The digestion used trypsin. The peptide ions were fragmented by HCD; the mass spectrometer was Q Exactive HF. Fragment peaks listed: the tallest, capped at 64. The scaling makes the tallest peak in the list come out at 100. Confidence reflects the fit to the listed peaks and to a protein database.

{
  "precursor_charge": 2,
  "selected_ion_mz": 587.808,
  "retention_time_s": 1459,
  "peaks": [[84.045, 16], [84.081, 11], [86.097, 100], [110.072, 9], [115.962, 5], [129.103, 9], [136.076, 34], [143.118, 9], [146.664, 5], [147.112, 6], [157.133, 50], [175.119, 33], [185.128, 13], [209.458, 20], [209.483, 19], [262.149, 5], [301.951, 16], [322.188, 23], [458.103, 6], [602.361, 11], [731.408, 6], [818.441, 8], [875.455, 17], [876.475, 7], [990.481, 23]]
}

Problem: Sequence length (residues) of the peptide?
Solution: 11 residues long.

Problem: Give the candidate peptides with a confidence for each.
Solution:
* ALDGSEVQLSR (almost certain)

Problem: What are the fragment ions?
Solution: y_1 = 175.12 | y_2 = 262.15 | y_5 = 602.36 | y_6 = 731.41 | y_7 = 818.44 | y_8 = 875.46 | y_9 = 990.48 | b_2 = 185.13 | a_2 = 157.13 | imm(E-H2O) = 84.05 | imm(L/I) = 86.10

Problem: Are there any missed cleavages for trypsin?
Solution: Zero missed sites.